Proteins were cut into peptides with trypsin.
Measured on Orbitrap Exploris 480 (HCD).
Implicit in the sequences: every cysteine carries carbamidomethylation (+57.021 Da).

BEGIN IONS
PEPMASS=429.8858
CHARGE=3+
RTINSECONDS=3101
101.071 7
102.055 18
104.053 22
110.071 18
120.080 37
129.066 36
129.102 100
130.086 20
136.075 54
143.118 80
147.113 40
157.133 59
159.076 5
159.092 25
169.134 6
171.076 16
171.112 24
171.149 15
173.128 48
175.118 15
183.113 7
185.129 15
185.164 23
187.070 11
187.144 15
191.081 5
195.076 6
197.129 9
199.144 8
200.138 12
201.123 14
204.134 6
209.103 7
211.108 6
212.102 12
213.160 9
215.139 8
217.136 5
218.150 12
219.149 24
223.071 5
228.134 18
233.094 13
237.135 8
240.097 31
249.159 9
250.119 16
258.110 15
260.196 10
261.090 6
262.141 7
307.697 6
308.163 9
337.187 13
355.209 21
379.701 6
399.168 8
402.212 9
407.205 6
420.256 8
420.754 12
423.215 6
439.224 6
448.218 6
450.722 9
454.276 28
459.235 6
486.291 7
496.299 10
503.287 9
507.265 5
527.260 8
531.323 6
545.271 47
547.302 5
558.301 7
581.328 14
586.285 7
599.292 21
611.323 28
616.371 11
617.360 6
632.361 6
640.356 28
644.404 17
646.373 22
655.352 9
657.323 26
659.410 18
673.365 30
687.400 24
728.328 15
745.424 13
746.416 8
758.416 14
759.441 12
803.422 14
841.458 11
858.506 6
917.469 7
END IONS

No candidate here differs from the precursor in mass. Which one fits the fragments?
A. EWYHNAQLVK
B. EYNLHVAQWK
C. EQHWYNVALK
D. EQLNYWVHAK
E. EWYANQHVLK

Option D: EQLNYWVHAK. b and y ions matched to peaks: 1 for A, 1 for B, 3 for C, 10 for D and 2 for E.

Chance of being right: 99%
Labelled peaks:
imm. Q 101.071
a1+ 102.055
imm. H 110.071
y1-H2O+ 129.102
y1-NH3+ 130.086
imm. Y 136.075
y1+ 147.113
imm. W 159.092
y2-H2O+ 200.138
y2-NH3+ 201.123
y2+ 218.150
b2-H2O+ 240.097
b2+ 258.110
y3+ 355.209
y6++ 402.212
int. WVH 423.215
y7-NH3++ 450.722
y4+ 454.276
y7++ 459.235
y8-NH3++ 507.265
y5+ 640.356
y6+ 803.422
y7+ 917.469